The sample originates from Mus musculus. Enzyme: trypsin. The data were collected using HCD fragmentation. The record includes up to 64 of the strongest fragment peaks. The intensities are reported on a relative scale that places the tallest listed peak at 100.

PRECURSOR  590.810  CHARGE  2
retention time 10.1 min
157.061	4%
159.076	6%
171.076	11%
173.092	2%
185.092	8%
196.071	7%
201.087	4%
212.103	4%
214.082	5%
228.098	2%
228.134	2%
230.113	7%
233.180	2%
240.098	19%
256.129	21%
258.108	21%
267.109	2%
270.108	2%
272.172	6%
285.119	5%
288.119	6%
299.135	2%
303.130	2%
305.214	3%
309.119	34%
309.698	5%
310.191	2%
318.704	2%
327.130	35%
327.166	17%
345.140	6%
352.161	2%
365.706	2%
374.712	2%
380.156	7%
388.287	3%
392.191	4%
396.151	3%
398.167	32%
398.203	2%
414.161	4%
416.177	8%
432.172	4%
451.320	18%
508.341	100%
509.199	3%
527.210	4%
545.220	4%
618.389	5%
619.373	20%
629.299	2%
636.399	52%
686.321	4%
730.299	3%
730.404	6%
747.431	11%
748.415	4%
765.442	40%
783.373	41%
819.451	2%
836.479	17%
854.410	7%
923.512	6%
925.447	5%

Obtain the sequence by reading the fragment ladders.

The precursor appears at m/z 590.810 with charge 2+; its neutral mass is 1179.605 Da.

y ions, from the C-terminus, starting at water plus a proton (19.018):
y1 451.320: +432.302 = K(+304.21)
y2 508.341: +57.021 = G
y3 636.399: +128.058 = Q
y4 765.442: +129.043 = E
y5 836.479: +71.037 = A
y6 923.512: +87.033 = S
MH+ - last y ion: 257.10 = a gap that fits A + W, or C(+57.02) + P, or E + Q (order open)

b fragments, read from the N-terminus, starting with one proton (1.007):
b? 171.076: +170.069 = a gap that this step does not resolve
b? 258.108: +87.032 = S
b? 345.140: +87.032 = S
b? 416.177: +71.037 = A
b? 545.220: +129.043 = E
b? 730.299: +185.079 = a gap that fits A + N, or G + Q (order open)
Spacing between the final b ion and MH+ minus water: 432.30 = K(+304.21)

So far the sequence reads <gap 170.069>SSAEQGK(tmtpro), with masses in place of the unread parts.

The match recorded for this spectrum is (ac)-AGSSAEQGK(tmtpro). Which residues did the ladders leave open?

170.069 Da is (ac)-AG, whose residues add up to 170.069.
Calculated mass 1179.606 Da; observed 1179.605 Da.

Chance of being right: 99%
Explained peaks:
508.341,y2
636.399,y3
765.442,y4
327.130,b4-H2O
398.167,b5-H2O
258.108,b3
619.373,y3-NH3
240.098,b3-H2O
451.320,y1
836.479,y5
171.076,b2
747.431,y4-H2O
416.177,b5
230.113,a3
923.512,y6
288.119,int. SAE
345.140,b4
159.076,int. SA
618.389,y3-H2O
201.087,int. AE
527.210,b6-H2O
748.415,y4-NH3
545.220,b6
305.214,cleaved tag
730.299,b8
819.451,y5-NH3
374.712,y4-NH3++
173.092,int. AE-CO
270.108,int. SAE-H2O
303.130,int. GSSA